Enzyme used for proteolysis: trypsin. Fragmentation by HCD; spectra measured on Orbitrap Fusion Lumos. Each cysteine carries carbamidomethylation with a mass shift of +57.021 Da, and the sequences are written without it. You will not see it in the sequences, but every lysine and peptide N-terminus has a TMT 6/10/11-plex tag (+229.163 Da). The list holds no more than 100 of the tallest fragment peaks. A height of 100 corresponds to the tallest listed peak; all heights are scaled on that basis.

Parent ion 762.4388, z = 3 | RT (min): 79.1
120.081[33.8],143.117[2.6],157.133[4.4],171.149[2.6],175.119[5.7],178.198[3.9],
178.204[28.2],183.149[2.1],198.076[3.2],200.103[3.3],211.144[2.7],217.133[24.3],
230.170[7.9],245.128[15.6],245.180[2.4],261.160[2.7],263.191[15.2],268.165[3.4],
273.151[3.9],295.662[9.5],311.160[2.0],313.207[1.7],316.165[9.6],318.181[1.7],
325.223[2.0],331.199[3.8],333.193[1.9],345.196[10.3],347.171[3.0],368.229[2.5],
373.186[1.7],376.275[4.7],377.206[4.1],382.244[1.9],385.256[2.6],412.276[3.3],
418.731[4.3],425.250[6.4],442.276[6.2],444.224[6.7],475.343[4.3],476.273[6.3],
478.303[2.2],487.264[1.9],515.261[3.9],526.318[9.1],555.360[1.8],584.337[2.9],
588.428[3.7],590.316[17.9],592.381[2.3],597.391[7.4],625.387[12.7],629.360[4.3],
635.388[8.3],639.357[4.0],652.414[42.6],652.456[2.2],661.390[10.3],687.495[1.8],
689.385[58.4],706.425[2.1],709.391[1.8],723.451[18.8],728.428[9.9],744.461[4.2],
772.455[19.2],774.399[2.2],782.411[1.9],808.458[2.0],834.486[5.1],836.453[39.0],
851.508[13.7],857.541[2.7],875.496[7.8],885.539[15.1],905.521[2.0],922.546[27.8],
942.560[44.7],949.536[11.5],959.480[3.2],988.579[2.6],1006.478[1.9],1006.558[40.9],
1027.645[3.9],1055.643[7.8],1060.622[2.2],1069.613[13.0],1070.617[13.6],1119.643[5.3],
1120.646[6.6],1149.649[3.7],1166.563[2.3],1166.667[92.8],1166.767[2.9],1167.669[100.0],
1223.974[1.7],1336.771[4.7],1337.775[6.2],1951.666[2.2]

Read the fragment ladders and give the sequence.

In neutral form, the 3+ precursor at m/z 762.4388 has a mass of 2284.295 Da.

y ions: C-terminus first, starting mass water plus a proton (19.018):
y1 175.119: +156.101 = R
y3 385.256: +210.137 = perhaps L/I + P (order unknown)
y4 442.276: +57.020 = G
y5 555.360: +113.084 = L/I
y6 652.414: +97.054 = P
y7 723.451: +71.037 = A
y8 851.508: +128.057 = Q
y9 922.546: +71.038 = A
y10 1069.613: +147.067 = F
y11 1166.667: +97.054 = P
y13 1336.771: +170.104 = perhaps A + V, or G + L/I (order unknown)
What remains between the final y ion and the whole peptide (MH+)? 948.53 = a gap of unknown composition

b-ion series, N-terminus onward, starting at 1.007 (a proton):
b1 377.206: +376.199 = M(+15.99) with the terminal +229.16
b2 476.273: +99.067 = V
b3 590.316: +114.043 = N
b4 689.385: +99.069 = V
b5 836.453: +147.068 = F
b6 949.536: +113.083 = L/I
b7 1006.558: +57.022 = G
b8 1119.643: +113.085 = L/I

These singly charged ions give only part of the sequence: M[+15.9949]VNVFLGLPFAQAPLG<gap 210.137>R. I and L are not distinguished.

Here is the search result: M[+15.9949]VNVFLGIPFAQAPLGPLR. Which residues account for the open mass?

210.137 Da is PL, whose residues add up to 210.137.
Total: 2284.297 Da calculated, 2284.295 Da from the precursor.

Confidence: high
Fragment annotation:
ion	m/z
F immonium	120.081
y1	175.119
int. IP-28	183.149
int. AQ	200.103
int. IP	211.144
int. PF-28	217.133
cleaved tag	230.170
int. PF	245.128
int. FL	261.160
int. GIP	268.165
int. PFA	316.165
int. FLG	318.181
int. FAQ	347.171
y3-17	368.229
b1	377.206
y3	385.256
b2-64	412.276
y4-17	425.250
y4	442.276
int. PFAQ	444.224
b2	476.273
int. PLGPL	478.303
int. PFAQA	515.261
b3-64	526.318
y5	555.360
b3	590.316
b4-64	625.387
y6-17	635.388
y6	652.414
a4	661.390
b4	689.385
y7-17	706.425
y7	723.451
b5-64	772.455
a5	808.458
y8-17	834.486
b5	836.453
y8	851.508
b6-64	885.539
y17^2	905.521
y9	922.546
b7-64	942.560
b6	949.536
b7	1006.558
b8-64	1055.643
y10	1069.613
y10 iso1	1070.617
b8	1119.643
b8 iso1	1120.646
y11-17	1149.649
y11	1166.667
y11 iso1	1167.669
y13	1336.771
y13 iso1	1337.775